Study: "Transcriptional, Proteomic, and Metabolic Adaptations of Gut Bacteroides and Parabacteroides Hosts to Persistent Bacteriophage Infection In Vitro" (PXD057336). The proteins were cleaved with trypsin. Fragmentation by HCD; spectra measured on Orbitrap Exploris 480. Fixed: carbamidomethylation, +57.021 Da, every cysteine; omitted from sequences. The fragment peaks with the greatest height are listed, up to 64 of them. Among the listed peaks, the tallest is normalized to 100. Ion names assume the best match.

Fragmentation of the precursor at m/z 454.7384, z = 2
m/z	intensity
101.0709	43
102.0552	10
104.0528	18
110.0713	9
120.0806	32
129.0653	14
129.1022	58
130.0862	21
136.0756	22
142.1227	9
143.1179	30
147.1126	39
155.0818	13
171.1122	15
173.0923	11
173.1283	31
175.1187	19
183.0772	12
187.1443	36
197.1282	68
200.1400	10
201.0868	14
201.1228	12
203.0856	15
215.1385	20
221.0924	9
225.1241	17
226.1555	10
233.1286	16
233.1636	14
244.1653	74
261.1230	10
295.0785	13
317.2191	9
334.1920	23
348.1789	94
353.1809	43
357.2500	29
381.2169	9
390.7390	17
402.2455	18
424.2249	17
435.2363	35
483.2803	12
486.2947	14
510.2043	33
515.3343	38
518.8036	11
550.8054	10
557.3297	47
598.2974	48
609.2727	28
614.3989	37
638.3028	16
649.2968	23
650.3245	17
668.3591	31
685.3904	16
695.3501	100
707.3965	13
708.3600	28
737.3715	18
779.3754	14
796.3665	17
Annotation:
175.1187 y1
402.2455 y3
515.3343 y4
614.3989 y5
381.2169 y6^2
295.0785 b2
104.0528 imm. M
Match: M[+15.9949]M[+15.9949]VILNR 90%
Modified residues: oxidation on M1 and oxidation on M2 | Error: +0.3 ppm | Matched intensity: 9% | Cleavages seen: 5 of 6 | Measured neutral mass: 907.462 Da | Residues whose order the peaks leave open: L5-N6